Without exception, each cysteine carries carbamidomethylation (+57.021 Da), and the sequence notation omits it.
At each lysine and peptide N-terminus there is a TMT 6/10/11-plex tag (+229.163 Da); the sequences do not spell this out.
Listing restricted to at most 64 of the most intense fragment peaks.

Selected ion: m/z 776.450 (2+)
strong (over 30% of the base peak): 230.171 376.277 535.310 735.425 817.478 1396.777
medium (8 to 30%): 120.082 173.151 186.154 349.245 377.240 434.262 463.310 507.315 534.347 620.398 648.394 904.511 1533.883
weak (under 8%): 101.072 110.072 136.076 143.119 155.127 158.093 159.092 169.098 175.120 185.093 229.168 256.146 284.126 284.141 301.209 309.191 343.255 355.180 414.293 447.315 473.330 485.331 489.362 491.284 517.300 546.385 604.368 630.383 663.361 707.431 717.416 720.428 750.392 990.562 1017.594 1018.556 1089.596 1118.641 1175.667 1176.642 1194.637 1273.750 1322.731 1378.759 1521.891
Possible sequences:
1) FGTISPWASK, 99%
Modifications: only the fixed ones
Molecular formula: C68[13C]8H116N14[15N]2O18
Bonds covered: 9 of 9
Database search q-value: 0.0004
Protein's organism: Cupriavidus necator
Order taken from the database: none
Fragment ions: 120.082 [immonium F], 159.092 [immonium W], 185.093 [int SP], 230.171 [tag ion], 256.146 [int PW-CO], 284.141 [int PW], 349.245 [a1], 355.180 [int PWA], 376.277 [y1], 377.240 [b1], 434.262 [b2], 463.310 [y2], 507.315 [a3], 517.300 [b3-H2O], 534.347 [y3], 535.310 [b3], 620.398 [a4], 630.383 [b4-H2O], 648.394 [b4], 707.431 [a5], 717.416 [b5-H2O], 720.428 [y4], 735.425 [b5], 817.478 [y5], 904.511 [y6], 990.562 [a7], 1017.594 [y7], 1018.556 [b7], 1089.596 [b8], 1118.641 [y8], 1175.667 [y9]

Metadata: In terms of species, the sample is from Cupriavidus necator H16. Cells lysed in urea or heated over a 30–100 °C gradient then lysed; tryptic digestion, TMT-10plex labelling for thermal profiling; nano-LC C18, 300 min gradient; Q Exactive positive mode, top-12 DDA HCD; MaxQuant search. Recorded for this sample: strain: H16; material: cells. Proteins were proteolysed with trypsin. The instrument in this experiment was Q Exactive. Fragment m/z values are singly charged equivalents where a charge could be assigned, and as recorded otherwise.